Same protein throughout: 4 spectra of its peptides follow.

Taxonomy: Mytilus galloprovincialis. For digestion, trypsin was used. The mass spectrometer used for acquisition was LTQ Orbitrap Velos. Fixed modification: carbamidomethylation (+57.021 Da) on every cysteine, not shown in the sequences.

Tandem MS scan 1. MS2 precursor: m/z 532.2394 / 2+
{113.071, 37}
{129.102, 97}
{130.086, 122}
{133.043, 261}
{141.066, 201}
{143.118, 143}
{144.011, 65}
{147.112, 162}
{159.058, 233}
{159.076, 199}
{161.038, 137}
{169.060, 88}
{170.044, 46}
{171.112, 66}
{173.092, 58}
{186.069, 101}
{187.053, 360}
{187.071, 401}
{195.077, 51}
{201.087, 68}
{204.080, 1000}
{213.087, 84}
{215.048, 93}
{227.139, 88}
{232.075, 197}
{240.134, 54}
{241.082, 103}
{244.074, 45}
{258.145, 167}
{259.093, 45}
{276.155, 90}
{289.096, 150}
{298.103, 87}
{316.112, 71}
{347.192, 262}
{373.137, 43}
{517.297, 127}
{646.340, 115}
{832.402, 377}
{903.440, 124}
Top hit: CAGEEGIAEK
Match confidence: confident, 99%
Annotated peaks:
{113.071, 37} "unknown"
{129.102, 97} "y1-H2O"
{130.086, 122} "y1-NH3"
{133.043, 261} "a1"
{141.066, 201} "unknown"
{143.118, 143} "internal-GI-CO"
{144.011, 65} "unknown"
{147.112, 162} "y1"
{159.058, 233} "unknown"
{159.076, 199} "internal-GE-CO"
{161.038, 137} "unknown"
{169.060, 88} "internal-GE-H2O"
{170.044, 46} "unknown"
{171.112, 66} "internal-GI"
{173.092, 58} "internal-AE-CO"
{186.069, 101} "unknown"
{187.053, 360} "unknown"
{187.071, 401} "internal-GE"
{195.077, 51} "unknown"
{201.087, 68} "internal-AE"
{204.080, 1000} "a2"
{213.087, 84} "unknown"
{215.048, 93} "unknown"
{227.139, 88} "unknown"
{232.075, 197} "b2"
{240.134, 54} "unknown"
{241.082, 103} "internal-EE-H2O"
{244.074, 45} "unknown"
{258.145, 167} "y2-H2O"
{259.093, 45} "internal-EE"
{276.155, 90} "y2"
{289.096, 150} "b3"
{298.103, 87} "internal-GEE-H2O"
{316.112, 71} "internal-GEE"
{347.192, 262} "y3"
{373.137, 43} "internal-GEEG"
{517.297, 127} "y5"
{646.340, 115} "y6"
{832.402, 377} "y8"
{903.440, 124} "y9"

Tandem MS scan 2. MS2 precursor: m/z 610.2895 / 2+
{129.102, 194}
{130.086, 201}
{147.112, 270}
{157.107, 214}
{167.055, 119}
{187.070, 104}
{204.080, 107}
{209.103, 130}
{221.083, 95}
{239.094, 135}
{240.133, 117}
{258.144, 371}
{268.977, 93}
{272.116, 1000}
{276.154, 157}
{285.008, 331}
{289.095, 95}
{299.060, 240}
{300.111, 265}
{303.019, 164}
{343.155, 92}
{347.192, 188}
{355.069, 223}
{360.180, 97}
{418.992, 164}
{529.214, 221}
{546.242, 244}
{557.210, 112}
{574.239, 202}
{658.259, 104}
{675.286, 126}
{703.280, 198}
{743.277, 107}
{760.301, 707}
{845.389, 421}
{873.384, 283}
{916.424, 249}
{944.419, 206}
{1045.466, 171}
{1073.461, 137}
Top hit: RCAGEEGIAEK
Match confidence: confident, 99%
Annotated peaks:
{129.102, 194} "y1-H2O"
{130.086, 201} "y1-NH3"
{147.112, 270} "y1"
{157.107, 214} "unknown"
{167.055, 119} "unknown"
{187.070, 104} "internal-GE"
{204.080, 107} "unknown"
{209.103, 130} "unknown"
{221.083, 95} "unknown"
{239.094, 135} "unknown"
{240.133, 117} "unknown"
{258.144, 371} "y2-H2O"
{268.977, 93} "unknown"
{272.116, 1000} "unknown"
{276.154, 157} "y2"
{285.008, 331} "unknown"
{289.095, 95} "internal-CAG"
{299.060, 240} "unknown"
{300.111, 265} "b2-NH3"
{303.019, 164} "unknown"
{343.155, 92} "unknown"
{347.192, 188} "y3"
{355.069, 223} "unknown"
{360.180, 97} "a3"
{418.992, 164} "unknown"
{529.214, 221} "unknown"
{546.242, 244} "a5"
{557.210, 112} "b5-NH3"
{574.239, 202} "b5"
{658.259, 104} "unknown"
{675.286, 126} "a6"
{703.280, 198} "b6"
{743.277, 107} "b7-NH3"
{760.301, 707} "b7"
{845.389, 421} "a8"
{873.384, 283} "b8"
{916.424, 249} "a9"
{944.419, 206} "b9"
{1045.466, 171} "y10-H2O"
{1073.461, 137} "b10"

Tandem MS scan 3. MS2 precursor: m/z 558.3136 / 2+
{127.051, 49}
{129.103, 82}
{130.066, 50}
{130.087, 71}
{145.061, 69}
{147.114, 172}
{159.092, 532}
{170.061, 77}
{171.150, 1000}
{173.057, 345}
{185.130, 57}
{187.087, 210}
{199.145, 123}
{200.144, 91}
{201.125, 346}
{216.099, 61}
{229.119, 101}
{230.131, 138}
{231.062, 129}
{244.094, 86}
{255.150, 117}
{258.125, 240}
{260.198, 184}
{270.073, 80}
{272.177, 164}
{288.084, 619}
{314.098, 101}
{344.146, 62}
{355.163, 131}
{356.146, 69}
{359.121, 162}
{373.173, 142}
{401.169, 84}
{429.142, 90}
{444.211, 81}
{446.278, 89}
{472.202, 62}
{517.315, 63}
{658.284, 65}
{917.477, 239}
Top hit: VVGDDIAWLK
Match confidence: confident, 99%
Annotated peaks:
{127.051, 49} "unknown"
{129.103, 82} "y1-H2O"
{130.066, 50} "unknown"
{130.087, 71} "y1-NH3"
{145.061, 69} "unknown"
{147.114, 172} "y1"
{159.092, 532} "imm. W"
{170.061, 77} "unknown"
{171.150, 1000} "a2"
{173.057, 345} "unknown"
{185.130, 57} "unknown"
{187.087, 210} "unknown"
{199.145, 123} "b2"
{200.144, 91} "unknown"
{201.125, 346} "unknown"
{216.099, 61} "unknown"
{229.119, 101} "unknown"
{230.131, 138} "unknown"
{231.062, 129} "unknown"
{244.094, 86} "unknown"
{255.150, 117} "unknown"
{258.125, 240} "unknown"
{260.198, 184} "y2"
{270.073, 80} "unknown"
{272.177, 164} "unknown"
{288.084, 619} "internal-GDD"
{314.098, 101} "unknown"
{344.146, 62} "internal-DDI"
{355.163, 131} "unknown"
{356.146, 69} "unknown"
{359.121, 162} "unknown"
{373.173, 142} "unknown"
{401.169, 84} "internal-GDDI"
{429.142, 90} "unknown"
{444.211, 81} "unknown"
{446.278, 89} "y3"
{472.202, 62} "unknown"
{517.315, 63} "y4"
{658.284, 65} "unknown"
{917.477, 239} "y8"

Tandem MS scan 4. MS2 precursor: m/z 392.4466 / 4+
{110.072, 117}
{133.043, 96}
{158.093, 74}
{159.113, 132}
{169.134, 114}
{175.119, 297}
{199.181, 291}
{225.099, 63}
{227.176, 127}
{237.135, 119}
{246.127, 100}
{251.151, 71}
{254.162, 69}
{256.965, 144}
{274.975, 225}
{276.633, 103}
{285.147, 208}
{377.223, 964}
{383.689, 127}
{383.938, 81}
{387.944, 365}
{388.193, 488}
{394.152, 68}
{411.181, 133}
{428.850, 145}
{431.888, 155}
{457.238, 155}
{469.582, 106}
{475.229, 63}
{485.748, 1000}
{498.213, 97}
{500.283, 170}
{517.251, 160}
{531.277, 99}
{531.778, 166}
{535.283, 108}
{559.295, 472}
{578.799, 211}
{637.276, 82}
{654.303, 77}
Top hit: CIHSVGCPRPVER
Match confidence: confident, 99%
Annotated peaks:
{110.072, 117} "imm. H"
{133.043, 96} "a1"
{158.093, 74} "y1-NH3"
{159.113, 132} "unknown"
{169.134, 114} "unknown"
{175.119, 297} "y1"
{199.181, 291} "unknown"
{225.099, 63} "internal-HS"
{227.176, 127} "unknown"
{237.135, 119} "unknown"
{246.127, 100} "a2"
{251.151, 71} "internal-IH"
{254.162, 69} "internal-PR"
{256.965, 144} "unknown"
{274.975, 225} "unknown"
{276.633, 103} "unknown"
{285.147, 208} "unknown"
{377.223, 964} "y6^2"
{383.689, 127} "unknown"
{383.938, 81} "unknown"
{387.944, 365} "prec-H2O^4"
{388.193, 488} "prec-NH3^4"
{394.152, 68} "unknown"
{411.181, 133} "b3"
{428.850, 145} "unknown"
{431.888, 155} "y11^3"
{457.238, 155} "y7^2"
{469.582, 106} "y12^3"
{475.229, 63} "unknown"
{485.748, 1000} "y8^2"
{498.213, 97} "b4"
{500.283, 170} "y4"
{517.251, 160} "unknown"
{531.277, 99} "unknown"
{531.778, 166} "unknown"
{535.283, 108} "y9^2"
{559.295, 472} "unknown"
{578.799, 211} "y10^2"
{637.276, 82} "unknown"
{654.303, 77} "b6"

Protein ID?
phosphoenolpyruvate carboxykinase (GTP) (MGAL_10B018446, A0A8B6CG53).

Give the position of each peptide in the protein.
CIHSVGCPRPVER (214-226), VVGDDIAWLK (330-339), RCAGEEGIAEK (565-575), CAGEEGIAEK (566-575).

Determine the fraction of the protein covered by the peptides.
34 of 646 amino acid residues (5%).